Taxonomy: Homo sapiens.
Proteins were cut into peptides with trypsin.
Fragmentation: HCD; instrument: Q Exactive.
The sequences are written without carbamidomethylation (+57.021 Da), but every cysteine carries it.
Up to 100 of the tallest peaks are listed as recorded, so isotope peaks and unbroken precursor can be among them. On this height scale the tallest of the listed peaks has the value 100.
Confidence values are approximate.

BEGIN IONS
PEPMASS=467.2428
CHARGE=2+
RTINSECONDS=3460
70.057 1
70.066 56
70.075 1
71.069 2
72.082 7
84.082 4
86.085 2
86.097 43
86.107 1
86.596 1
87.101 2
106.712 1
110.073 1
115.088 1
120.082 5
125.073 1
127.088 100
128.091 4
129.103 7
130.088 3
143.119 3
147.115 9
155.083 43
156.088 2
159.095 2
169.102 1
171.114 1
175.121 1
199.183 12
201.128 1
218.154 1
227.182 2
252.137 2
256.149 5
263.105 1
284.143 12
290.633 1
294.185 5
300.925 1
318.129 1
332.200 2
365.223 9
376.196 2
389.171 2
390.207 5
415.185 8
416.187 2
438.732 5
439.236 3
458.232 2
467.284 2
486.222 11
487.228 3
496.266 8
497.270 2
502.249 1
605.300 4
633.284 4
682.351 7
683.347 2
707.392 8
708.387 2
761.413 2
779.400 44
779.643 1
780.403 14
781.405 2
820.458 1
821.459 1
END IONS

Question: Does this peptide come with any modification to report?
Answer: No reportable modification.

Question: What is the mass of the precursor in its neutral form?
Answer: (m/z − 1.00728) × 2 = 932.471 Da.

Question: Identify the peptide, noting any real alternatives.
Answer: GPPWMAFK (confident, 99%)

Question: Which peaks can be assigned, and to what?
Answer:
70.066,imm P
71.069,imm P iso1
84.082,imm K-NH3
120.082,imm F
127.088,a2
128.091,a2 iso1
129.103,y1-H2O
130.088,y1-NH3
147.115,y1
155.083,b2
156.088,b2 iso1
159.095,imm W
252.137,b3
256.149,internal-PW-CO
284.143,internal-PW
294.185,y2
318.129,internal-WM
365.223,y3
389.171,internal-WMA
390.207,y6²⁺
415.185,internal-PWM
416.187,internal-PWM iso1
438.732,y7²⁺
439.236,y7²⁺ iso1
458.232,parent-H2O²⁺
486.222,internal-PWMA
487.228,internal-PWMA iso1
496.266,y4
497.270,y4 iso1
682.351,y5
779.400,y6
780.403,y6 iso1
781.405,y6 iso2

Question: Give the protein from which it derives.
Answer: Cell surface glycoprotein MUC18 (MCAM, P43121), residues 429 to 436.

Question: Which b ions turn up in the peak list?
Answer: b2 and b3.